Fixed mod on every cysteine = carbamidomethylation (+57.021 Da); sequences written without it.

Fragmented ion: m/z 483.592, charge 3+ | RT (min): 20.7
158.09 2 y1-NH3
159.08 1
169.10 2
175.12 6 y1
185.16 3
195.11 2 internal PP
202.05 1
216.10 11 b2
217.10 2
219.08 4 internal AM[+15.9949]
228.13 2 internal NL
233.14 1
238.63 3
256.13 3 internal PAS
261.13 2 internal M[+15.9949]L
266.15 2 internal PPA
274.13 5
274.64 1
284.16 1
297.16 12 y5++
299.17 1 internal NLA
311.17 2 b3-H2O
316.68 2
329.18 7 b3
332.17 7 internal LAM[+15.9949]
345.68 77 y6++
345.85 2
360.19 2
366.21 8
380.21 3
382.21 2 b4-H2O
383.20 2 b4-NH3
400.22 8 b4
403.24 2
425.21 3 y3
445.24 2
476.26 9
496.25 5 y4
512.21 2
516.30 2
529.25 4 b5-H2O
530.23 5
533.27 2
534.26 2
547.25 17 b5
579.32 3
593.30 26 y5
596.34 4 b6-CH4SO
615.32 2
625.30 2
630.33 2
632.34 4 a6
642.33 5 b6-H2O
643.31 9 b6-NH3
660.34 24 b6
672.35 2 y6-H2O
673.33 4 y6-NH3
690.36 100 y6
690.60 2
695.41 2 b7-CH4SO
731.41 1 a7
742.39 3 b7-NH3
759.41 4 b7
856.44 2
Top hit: TNLAM[+15.9949]LVPPASYR (prob. 0.99)
Elemental formula: C64H105N17O19S
Monoisotopic mass: 1447.7493 Da
Share of listed intensity explained: 83%
Backbone bonds with an ion: 10 of 12
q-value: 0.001
Species: Akkermansia muciniphila
Neutral mass: 1447.754 Da

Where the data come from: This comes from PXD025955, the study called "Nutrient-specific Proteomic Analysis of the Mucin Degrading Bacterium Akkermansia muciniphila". Sampled organism(s): Akkermansia muciniphila ATCC BAA-835. The study builds a proteomic database of the mucin-degrading gut bacterium Akkermansia muciniphila ATCC BAA-835 grown in different nutrient conditions, from defined to complex media. Whole-cell proteomes were compared across growth media to describe energy metabolism, fermentation and mucin-degrading enzymes. Protein digestion was performed with trypsin.